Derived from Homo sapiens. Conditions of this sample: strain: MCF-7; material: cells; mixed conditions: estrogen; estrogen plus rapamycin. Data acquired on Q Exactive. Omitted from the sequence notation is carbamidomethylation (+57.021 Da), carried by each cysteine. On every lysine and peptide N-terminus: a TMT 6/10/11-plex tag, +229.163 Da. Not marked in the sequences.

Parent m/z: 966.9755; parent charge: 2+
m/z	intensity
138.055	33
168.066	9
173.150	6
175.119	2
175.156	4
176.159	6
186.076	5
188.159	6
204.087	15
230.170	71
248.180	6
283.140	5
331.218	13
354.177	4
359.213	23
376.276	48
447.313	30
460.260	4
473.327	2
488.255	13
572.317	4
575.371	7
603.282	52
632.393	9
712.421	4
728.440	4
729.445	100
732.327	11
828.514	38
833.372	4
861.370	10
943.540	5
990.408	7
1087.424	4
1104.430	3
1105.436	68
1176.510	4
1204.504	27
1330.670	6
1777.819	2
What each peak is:
y1 +K	376.276
y2 +A	447.313
y3 +Q	575.371
y4 +G	632.393
y5 +P	729.445
y6 +V	828.514
y7 +D	943.540
y10 +EEE	1330.670
b1 +E	359.213
b2 +E	488.255
b3 +D	603.282
b4 +E	732.327
b5 +E	861.370
b6 +E	990.408
b7 +D	1105.436
b8 +V	1204.504
y5-17	712.421
b7-18	1087.424
a1	331.218
a2	460.260
a5	833.372
a8	1176.510
internal PGQ	283.140
internal PGQA	354.177
cleaved tag	230.170
Putative IDs:
1. EEDEEEDVPGQAK: very high
PTMs: only the fixed ones; Formula: C75[13C]8H131N17[15N]2O33; Precursor error: -0.1 ppm; Share of listed intensity explained: 84%; Protein match: Calreticulin (CALR, P27797); Position in protein: 402-414; Organism: Homo sapiens; Residues whose order the peaks leave open: none